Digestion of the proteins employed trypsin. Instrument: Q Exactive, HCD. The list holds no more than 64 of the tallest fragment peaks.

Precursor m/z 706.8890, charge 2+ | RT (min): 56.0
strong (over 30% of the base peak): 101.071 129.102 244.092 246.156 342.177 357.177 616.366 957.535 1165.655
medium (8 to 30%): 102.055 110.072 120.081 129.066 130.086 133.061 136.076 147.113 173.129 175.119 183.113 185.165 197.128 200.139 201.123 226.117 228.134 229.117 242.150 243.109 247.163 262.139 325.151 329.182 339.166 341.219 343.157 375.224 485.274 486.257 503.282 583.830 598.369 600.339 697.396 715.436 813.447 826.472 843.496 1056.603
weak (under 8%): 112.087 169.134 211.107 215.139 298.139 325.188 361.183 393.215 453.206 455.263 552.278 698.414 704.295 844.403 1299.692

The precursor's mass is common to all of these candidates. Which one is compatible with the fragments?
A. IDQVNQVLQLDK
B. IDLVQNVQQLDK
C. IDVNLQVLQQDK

A, IDQVNQVLQLDK.

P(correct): 99%
What each peak is: {"101.071": "imm Q", "129.102": "y1-H2O", "130.086": "y1-NH3", "147.113": "y1", "201.123": "a2", "211.107": "b2-H2O", "229.117": "b2", "262.139": "y2", "329.182": "a3", "339.166": "b3-H2O", "341.219": "int QVL", "342.177": "int QVN", "357.177": "b3", "375.224": "y3", "455.263": "int NQVL", "485.274": "y4-H2O", "486.257": "y4-NH3", "503.282": "y4", "552.278": "b5-H2O", "583.830": "y10-H2O²⁺", "616.366": "y5", "698.414": "y6-NH3", "715.436": "y6", "826.472": "y7-NH3", "843.496": "y7", "957.535": "y8", "1056.603": "y9", "1299.692": "y11"}